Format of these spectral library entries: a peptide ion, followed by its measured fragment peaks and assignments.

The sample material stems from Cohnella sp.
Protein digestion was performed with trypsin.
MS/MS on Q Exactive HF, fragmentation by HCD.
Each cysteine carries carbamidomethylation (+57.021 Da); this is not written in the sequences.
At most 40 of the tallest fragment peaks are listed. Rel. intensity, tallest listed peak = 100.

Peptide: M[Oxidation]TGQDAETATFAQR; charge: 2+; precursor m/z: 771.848
> 112.076;12%
> 129.066;12%
> 141.878;10%
> 147.114;12%
> 150.814;11%
> 175.119;16% [y1]
> 183.170;11%
> 210.023;12%
> 216.823;35%
> 221.095;32% [a2]
> 237.779;10%
> 249.090;91% [b2]
> 250.470;9%
> 303.178;14% [y2]
> 303.507;54%
> 306.112;13% [b3]
> 323.138;17%
> 374.214;42% [y3]
> 521.281;31% [y4]
> 549.196;14% [b5]
> 602.228;11% [b6-H2O]
> 602.615;13%
> 622.332;51% [y5]
> 693.365;46% [y6]
> 753.833;12%
> 762.840;14% [p-H2O++]
> 763.342;20% [p-NH3++]
> 794.414;100% [y7]
> 923.460;86% [y8]
> 940.471;11%
> 994.493;72% [y9]
> 1109.516;95% [y10]
> 1237.567;32% [y11]
> 1294.620;59% [y12]
> 1294.900;12%
> 1295.602;38%
Probability correct: 99%

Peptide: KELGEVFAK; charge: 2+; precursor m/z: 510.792
> 101.072;22%
> 102.056;47% [imm E]
> 117.066;22%
> 120.081;21% [imm F]
> 129.103;96% [y1-H2O]
> 130.051;10%
> 130.087;24% [y1-NH3]
> 136.076;25%
> 145.061;54%
> 147.113;49% [y1]
> 159.077;24%
> 175.119;27%
> 178.054;15%
> 183.114;10%
> 187.072;26%
> 198.088;12%
> 210.026;10%
> 218.150;14% [y2]
> 240.135;16% [b2-H2O]
> 274.104;73%
> 287.172;11%
> 292.130;16%
> 303.512;10%
> 357.250;100%
> 365.223;13% [y3]
> 373.175;10%
> 468.285;14%
> 487.253;23%
> 502.283;25% [p-NH3++]
> 592.287;10%
> 594.830;10%
> 633.310;9%
> 648.373;60%
> 650.353;16% [y6]
> 705.362;35%
> 747.445;50%
> 763.437;32% [y7]
> 876.483;16%
> 892.481;24% [y8]
> 893.473;10%
Probability correct: 99%